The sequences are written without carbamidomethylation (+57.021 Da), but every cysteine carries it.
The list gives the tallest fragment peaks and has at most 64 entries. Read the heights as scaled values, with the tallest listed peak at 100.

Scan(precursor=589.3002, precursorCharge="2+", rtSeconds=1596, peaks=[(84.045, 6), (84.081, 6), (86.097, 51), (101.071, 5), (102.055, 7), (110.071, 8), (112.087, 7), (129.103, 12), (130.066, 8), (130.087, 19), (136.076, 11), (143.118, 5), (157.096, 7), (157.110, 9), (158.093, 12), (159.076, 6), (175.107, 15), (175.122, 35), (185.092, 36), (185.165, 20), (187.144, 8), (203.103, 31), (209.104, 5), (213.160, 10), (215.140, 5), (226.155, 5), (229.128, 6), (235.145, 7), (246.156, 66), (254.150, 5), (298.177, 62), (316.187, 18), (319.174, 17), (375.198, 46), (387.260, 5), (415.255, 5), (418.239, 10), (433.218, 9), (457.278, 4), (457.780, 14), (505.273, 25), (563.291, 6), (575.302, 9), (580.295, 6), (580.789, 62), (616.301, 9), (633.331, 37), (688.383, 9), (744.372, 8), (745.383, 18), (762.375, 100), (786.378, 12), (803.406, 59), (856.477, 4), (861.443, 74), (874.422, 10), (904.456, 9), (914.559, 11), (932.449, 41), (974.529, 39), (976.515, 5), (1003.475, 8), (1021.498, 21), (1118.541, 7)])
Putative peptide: RFEAALDEAR
Match confidence: 0.99
Runners-up: none in contention
Modified residues: none
Chemical formula: C50H80N16O17
Precursor error: -2.5 ppm
Explained intensity: 43%
Observed mass: 1176.586 Da
Residues the ladder does not order: none
Identified fragments:
84.045  Imm-E-H2O
86.097  Imm-L/I
102.055  Imm-E
112.087  Imm-R-NH3
157.110  y1-H2O
158.093  y1-NH3
175.122  y1
229.128  y2-NH3
246.156  y2
375.198  y3
433.218  b3
575.302  b5
580.295  prec-H2O^2
580.789  prec-NH3^2
688.383  b6
745.383  y7
786.378  b7-NH3
803.406  b7
874.422  y8
904.456  a8
932.449  b8
1003.475  b9
1021.498  y9

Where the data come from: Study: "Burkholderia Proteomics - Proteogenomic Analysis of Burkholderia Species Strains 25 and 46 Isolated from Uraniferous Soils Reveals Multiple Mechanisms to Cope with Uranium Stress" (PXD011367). Material from Burkholderia sp. H5.7(2011) was analysed. Experimental condition: strain: SRS-46; genome: SAMN08567954; material: cells; treatment: untreated (no uranium); dose: 0 µM uranium; time: 1 day; medium: 4 M medium with 0.04% yeast extract. The digesting enzyme was trypsin. These spectra were measured on Q Exactive.